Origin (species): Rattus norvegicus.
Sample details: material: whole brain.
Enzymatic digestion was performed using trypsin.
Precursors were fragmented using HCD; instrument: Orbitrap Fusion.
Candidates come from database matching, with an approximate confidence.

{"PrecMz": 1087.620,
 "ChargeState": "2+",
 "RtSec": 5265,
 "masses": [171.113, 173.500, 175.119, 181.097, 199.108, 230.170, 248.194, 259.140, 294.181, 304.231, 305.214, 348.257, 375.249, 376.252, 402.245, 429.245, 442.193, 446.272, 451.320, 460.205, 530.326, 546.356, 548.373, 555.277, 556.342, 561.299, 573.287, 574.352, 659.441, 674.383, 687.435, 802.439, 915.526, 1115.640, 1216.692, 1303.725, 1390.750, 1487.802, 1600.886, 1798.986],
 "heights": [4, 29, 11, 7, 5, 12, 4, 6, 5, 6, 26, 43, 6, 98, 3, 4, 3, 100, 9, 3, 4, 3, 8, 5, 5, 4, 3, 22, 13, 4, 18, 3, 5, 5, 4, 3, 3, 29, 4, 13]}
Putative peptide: (+304.21)-APTLPSSTSILQLDGLTR
Conf.: 0.99
Lower-ranked matches: none close
Modified residues: a TMTpro tag on the N-terminus
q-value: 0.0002
Species: Rattus norvegicus
Measured neutral mass: 2173.225 Da
Fragment annotation: 171.11 -> int(GL) | 175.12 -> y1 | 181.10 -> int(PT-H2O) | 199.11 -> int(PT) | 259.14 -> y2-NH3 | 305.21 -> whole tag | 348.26 -> a1 | 376.25 -> b1 | 429.25 -> y4-NH3 | 446.27 -> y4 | 460.21 -> int(PSSTS) | 546.36 -> a3 | 556.34 -> b3-H2O | 561.30 -> y5 | 573.29 -> int(PSSTSI) | 574.35 -> b3 | 659.44 -> a4 | 674.38 -> y6 | 687.44 -> b4 | 802.44 -> y7 | 915.53 -> y8 | 1115.64 -> y10 | 1216.69 -> y11 | 1303.73 -> y12 | 1390.75 -> y13 | 1487.80 -> y14 | 1600.89 -> y15 | 1798.99 -> y17